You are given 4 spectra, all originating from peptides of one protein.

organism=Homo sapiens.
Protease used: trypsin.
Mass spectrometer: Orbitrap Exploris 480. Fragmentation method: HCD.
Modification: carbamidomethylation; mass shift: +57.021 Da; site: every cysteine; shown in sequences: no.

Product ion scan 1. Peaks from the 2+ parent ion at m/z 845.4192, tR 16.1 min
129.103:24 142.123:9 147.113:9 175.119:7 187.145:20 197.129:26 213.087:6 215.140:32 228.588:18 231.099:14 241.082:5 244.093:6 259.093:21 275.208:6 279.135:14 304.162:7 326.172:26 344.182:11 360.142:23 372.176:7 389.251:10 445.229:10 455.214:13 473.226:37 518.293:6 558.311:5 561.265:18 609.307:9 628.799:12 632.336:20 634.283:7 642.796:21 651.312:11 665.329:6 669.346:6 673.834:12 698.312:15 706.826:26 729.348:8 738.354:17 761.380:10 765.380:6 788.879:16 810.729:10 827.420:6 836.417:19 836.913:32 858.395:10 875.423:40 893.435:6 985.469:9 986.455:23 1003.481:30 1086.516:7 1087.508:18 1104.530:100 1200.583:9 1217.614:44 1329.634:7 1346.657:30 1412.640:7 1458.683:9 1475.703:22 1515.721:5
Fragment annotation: [(147.113, "y1 +K"), (275.208, "y2 +K"), (389.251, "y3 +N"), (518.293, "y4 +E"), (632.336, "y5 +N"), (761.380, "y6 +E"), (875.423, "y7 +N"), (1003.481, "y8 +Q"), (1104.530, "y9 +T"), (1217.614, "y10 +L"), (609.307, "y10^2+"), (1346.657, "y11 +E"), (673.834, "y11^2+"), (1475.703, "y12 +E"), (738.354, "y12^2+"), (788.879, "y13^2+ +T"), (215.140, "b2 +LT"), (344.182, "b3 +E"), (473.226, "b4 +E"), (129.103, "y1-18"), (858.395, "y7-17"), (985.469, "y8-18"), (986.455, "y8-17"), (1086.516, "y9-18"), (1087.508, "y9-17"), (1200.583, "y10-17"), (1329.634, "y11-17"), (1458.683, "y12-17"), (729.348, "y12-18^2+"), (197.129, "b2-18"), (326.172, "b3-18"), (455.214, "b4-18"), (669.346, "b6-18"), (187.145, "a2"), (445.229, "a4"), (836.417, "precursor-18^2+"), (836.913, "precursor-17^2+"), (213.087, "int. TE-18"), (231.099, "int. TE"), (241.082, "int. EE-18"), (244.093, "int. NE"), (259.093, "int. EE"), (360.142, "int. TEE"), (372.176, "int. EEL")]
Best candidate: LTEELTQNENENKK (99%)

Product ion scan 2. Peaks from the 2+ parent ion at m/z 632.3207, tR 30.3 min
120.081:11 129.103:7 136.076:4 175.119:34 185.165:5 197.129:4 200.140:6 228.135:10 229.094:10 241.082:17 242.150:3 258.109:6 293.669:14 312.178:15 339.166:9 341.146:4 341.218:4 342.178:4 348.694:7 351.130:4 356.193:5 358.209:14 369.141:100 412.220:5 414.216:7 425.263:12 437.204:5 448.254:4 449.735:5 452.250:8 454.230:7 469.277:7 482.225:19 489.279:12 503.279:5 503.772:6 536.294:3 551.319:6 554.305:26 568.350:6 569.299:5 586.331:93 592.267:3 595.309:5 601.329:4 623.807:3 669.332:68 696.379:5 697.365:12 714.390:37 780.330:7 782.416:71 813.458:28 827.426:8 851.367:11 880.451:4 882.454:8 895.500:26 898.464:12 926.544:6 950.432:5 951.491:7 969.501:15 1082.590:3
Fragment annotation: [(175.119, "y1 +R"), (312.178, "y2 +H"), (425.263, "y3 +I"), (554.305, "y4 +E"), (669.332, "y5 +D"), (782.416, "y6 +L"), (895.500, "y7 +L"), (448.254, "y7^2+"), (241.082, "b2 +(pyro)-QE"), (369.141, "b3 +Q"), (482.225, "b4 +L"), (595.309, "b5 +L"), (536.294, "y4-18"), (503.279, "y8-18^2+"), (503.772, "y8-17^2+"), (351.130, "b3-18"), (341.146, "a3"), (454.230, "a4"), (623.807, "precursor-17^2+"), (242.150, "int. QL"), (258.109, "int. EQ")]
Best candidate: (pyro)-QEQLLDEIHR (99%)
Probable co-eluting peptide: KFMQTFVLAPEGSVPNK, charge 3, m/z 631.67; its peaks: y3 358.209, y6 601.329, y8 827.426, b7 882.454, y9 898.464

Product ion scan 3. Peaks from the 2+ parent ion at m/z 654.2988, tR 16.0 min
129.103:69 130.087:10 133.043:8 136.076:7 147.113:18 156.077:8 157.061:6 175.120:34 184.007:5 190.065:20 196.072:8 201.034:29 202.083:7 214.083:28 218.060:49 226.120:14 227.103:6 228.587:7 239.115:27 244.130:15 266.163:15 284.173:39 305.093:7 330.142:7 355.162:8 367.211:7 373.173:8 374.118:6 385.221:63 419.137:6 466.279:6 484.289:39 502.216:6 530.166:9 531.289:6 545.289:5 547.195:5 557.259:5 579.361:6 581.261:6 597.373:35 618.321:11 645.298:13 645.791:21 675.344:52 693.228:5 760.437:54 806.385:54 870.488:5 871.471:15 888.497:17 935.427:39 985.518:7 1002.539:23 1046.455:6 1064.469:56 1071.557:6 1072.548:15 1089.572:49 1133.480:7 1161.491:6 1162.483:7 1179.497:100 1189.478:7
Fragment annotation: [(175.120, "y1 +R"), (531.289, "y4 +LQD"), (618.321, "y5 +S"), (675.344, "y6 +G"), (806.385, "y7 +M"), (935.427, "y8 +E"), (1064.469, "y9 +E"), (1179.497, "y10 +D"), (244.130, "b2 +KD"), (373.173, "b3 +E"), (502.216, "b4 +E"), (1133.480, "b10"), (1046.455, "y9-18"), (1161.491, "y10-18"), (226.120, "b2-18"), (227.103, "b2-17"), (355.162, "b3-18"), (645.298, "precursor-18^2+"), (645.791, "precursor-17^2+"), (374.118, "int. DEE")]
Best candidate: KDEEMGSLQDR (99%)

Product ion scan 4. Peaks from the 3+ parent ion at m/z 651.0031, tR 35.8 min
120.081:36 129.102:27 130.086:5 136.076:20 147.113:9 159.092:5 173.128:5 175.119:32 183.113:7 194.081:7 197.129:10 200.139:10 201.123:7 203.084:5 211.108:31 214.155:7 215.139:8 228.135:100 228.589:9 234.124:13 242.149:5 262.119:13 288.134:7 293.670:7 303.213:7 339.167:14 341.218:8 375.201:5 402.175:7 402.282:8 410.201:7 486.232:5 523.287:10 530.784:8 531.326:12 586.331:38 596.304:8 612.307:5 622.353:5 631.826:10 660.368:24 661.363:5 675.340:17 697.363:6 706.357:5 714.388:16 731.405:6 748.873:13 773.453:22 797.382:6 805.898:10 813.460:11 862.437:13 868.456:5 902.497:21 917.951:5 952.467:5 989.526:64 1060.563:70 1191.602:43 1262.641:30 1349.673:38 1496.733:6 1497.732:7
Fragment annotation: [(175.119, "y1 +R"), (303.213, "y2 +K"), (402.282, "y3 +V"), (531.326, "y4 +E"), (660.368, "y5 +E"), (773.453, "y6 +L"), (902.497, "y7 +E"), (989.526, "y8 +S"), (1060.563, "y9 +A"), (530.784, "y9^2+"), (1191.602, "y10 +M"), (596.304, "y10^2+"), (1262.641, "y11 +A"), (631.826, "y11^2+"), (1349.673, "y12 +S"), (675.340, "y12^2+"), (1496.733, "y13 +F"), (748.873, "y13^2+"), (805.898, "y14^2+ +N"), (862.437, "y15^2+ +L"), (228.135, "b2 +VQ"), (341.218, "b3 +L"), (797.382, "y14-17^2+"), (917.951, "y16-17^2+"), (211.108, "b2-17"), (200.139, "a2"), (203.084, "int. AM"), (214.155, "int. QL-28"), (234.124, "int. NF-28"), (242.149, "int. QL"), (262.119, "int. NF"), (375.201, "int. LNF"), (120.081, "immonium F"), (1497.732, "y13 isotope")]
Best candidate: VQLNFSAMASELEEVKR (99%)

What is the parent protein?
Centrosomal protein of 128 kDa (CEP128, Q6ZU80).

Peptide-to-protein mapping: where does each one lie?
VQLNFSAMASELEEVKR (370-386), LTEELTQNENENKK (764-777), QEQLLDEIHR (923-932), KDEEMGSLQDR (944-954).

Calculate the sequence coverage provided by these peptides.
The peptides include 52 of the 1094 residues of the protein (5%).